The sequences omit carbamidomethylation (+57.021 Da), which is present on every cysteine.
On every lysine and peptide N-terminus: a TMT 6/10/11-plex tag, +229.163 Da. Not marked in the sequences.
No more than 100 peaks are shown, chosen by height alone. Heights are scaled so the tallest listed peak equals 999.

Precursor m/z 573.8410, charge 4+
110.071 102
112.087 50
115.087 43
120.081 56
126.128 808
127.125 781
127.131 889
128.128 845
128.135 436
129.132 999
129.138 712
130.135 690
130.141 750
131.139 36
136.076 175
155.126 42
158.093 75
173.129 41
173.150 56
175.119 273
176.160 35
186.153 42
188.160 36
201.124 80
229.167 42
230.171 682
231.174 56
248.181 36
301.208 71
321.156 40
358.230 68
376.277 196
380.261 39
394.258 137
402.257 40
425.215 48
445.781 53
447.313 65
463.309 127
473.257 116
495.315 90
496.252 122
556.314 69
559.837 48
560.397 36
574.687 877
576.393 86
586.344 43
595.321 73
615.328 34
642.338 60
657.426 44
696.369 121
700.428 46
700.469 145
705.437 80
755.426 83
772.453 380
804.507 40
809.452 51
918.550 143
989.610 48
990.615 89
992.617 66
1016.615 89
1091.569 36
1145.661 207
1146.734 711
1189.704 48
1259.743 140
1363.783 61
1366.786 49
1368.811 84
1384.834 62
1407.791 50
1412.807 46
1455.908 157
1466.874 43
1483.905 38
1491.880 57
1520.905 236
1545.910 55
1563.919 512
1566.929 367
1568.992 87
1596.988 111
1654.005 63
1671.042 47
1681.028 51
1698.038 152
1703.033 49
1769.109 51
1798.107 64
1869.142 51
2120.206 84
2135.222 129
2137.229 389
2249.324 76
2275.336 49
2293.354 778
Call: ATVRDPKTGVLTVASYR 0.99
Modified residues: only the fixed ones; Monoisotopic mass: 2291.3367 Da; Precursor mass error: -0.8 ppm; Intensity explained: 57%; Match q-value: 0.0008; Protein match: Prolyl 4-hydroxylase subunit alpha-2 (P4HA2, O15460); Residues: 364-380; Species: Homo sapiens; Neutral mass: 2291.335 Da; Stretches of unproven order: V3-R4, P6-G9, S15-Y16
Ions assigned: y1 = 175.119, y3 = 425.215, y4 = 496.252, y5 = 595.321, y6 = 696.369, y7 = 809.452, y12 = 1520.905, b1 = 301.208, b2 = 402.257, b4 = 657.426, b5 = 772.453, b9 = 1384.834, b10 = 1483.905, b11 = 1596.988, b12 = 1698.038, y1-17 = 158.093, y2-17 = 321.156, b5-17 = 755.426, b10-17 = 1466.874, a10 = 1455.908, a11 = 1568.992, imm R-17 = 112.087, imm Y = 136.076, tag ion = 230.171, reporter = 126.128, reporter = 127.125, reporter = 127.131, reporter = 128.128, reporter = 128.135, reporter = 129.132, reporter = 129.138, reporter = 130.135, reporter = 130.141, reporter = 131.139, tag ion M+1 = 231.174

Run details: The sample is from Homo sapiens. Sample conditions: strain: iPSC line with NKX2-1 GFP and SFTPC tdTomato reporters; material: iPSC-derived alveolar epithelial type 2 cells; genotype: doxycycline-inducible KRAS G12D in AAVS1; extract: whole proteome; tmt mix: doxycycline vs vehicle. Enzyme: trypsin. The peptides were measured on Q Exactive HF-X. The peak lists were processed by MaxQuant, which moves fragments of known charge to their 1+ m/z.